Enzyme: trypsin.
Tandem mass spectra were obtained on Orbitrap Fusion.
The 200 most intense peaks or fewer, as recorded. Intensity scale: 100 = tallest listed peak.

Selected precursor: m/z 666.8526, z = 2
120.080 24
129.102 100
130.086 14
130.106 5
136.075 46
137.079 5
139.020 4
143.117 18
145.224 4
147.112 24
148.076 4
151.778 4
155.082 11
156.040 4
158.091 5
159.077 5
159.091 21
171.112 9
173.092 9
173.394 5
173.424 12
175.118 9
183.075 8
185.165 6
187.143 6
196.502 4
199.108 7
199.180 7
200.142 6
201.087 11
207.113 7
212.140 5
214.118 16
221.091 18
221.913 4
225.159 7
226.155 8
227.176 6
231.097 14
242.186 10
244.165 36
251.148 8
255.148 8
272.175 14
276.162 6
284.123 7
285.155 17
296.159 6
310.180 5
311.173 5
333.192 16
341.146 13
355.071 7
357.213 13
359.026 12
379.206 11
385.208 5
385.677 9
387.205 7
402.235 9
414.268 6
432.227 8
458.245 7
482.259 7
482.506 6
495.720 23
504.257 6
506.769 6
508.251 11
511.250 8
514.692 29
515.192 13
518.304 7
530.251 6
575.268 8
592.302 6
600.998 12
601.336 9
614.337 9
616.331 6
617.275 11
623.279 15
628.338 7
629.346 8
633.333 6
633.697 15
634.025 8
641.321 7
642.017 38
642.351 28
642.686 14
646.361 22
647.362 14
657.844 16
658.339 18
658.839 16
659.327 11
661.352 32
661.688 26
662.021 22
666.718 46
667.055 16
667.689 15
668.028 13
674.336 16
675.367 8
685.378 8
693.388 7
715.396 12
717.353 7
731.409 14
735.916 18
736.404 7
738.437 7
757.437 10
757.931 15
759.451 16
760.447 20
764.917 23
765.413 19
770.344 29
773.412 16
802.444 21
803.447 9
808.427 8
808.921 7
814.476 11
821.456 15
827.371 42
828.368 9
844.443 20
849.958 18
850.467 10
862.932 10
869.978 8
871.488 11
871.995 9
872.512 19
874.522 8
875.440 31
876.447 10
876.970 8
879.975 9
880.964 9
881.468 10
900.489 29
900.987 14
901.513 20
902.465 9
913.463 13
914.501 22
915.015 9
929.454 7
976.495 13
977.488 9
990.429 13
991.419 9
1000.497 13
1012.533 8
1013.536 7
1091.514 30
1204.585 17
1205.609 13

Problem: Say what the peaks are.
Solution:
147.11  y1
333.19  y2
875.44  y7
976.50  y8
1091.51  y9
1204.59  y10
242.19  b2
357.21  b3
642.35  b6
1000.50  b9
129.10  y1-H2O
130.09  y1-NH3
674.34  y5-NH3
225.16  b2-NH3
657.84  p-H2O 2+
658.34  p-NH3 2+
159.09  Imm-W
130.11  y1-H2O iso1
658.84  p-NH3 2+ iso1
876.45  y7 iso1

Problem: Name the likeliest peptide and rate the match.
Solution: KLDTPSMNLWK (0.99)